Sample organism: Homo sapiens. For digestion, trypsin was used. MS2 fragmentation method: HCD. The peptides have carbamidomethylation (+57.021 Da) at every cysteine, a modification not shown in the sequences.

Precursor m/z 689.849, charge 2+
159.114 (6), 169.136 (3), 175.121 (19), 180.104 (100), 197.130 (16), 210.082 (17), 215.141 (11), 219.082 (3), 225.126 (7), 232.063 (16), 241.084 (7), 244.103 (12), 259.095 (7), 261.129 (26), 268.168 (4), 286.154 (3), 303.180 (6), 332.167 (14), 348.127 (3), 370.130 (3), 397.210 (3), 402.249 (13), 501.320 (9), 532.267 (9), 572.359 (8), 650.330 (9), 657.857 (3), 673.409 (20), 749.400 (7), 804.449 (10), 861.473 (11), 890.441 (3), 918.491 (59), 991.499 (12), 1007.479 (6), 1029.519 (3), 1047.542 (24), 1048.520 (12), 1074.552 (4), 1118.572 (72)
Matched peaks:
- 175.121: y_1+ +R
- 303.180: y_2+ +Q
- 402.249: y_3+ +V
- 501.320: y_4+ +V
- 572.359: y_5+ +A
- 673.409: y_6+ +T
- 804.449: y_7+ +M
- 861.473: y_8+ +G
- 918.491: y_9+ +G
- 1047.542: y_10+ +E
- 1118.572: y_11+ +A
- 261.129: b_2+ +LM(+15.99)
- 332.167: b_3+ +A
- 286.154: y_2-NH3+
- 1029.519: y_10-H2O+
- 197.130: b_2-CH4SO+
- 268.168: b_3-CH4SO+
- 397.210: b_4-CH4SO+
- 657.857: p-CH4SO++
- 219.082: internal M(+15.99)A
- 348.127: internal M(+15.99)AE
Peptide call: LM(+15.99)AEGGMTAVVQR (almost certain, 99%)
Mods: oxidation on M2
Bond coverage: 11 of 12
Protein: Activating molecule in BECN1-regulated autophagy protein 1 (AMBRA1, Q9C0C7)
Location: 1154-1166
Species: Homo sapiens
Neutral mass: 1377.683 Da
Order taken from the database: L1-M2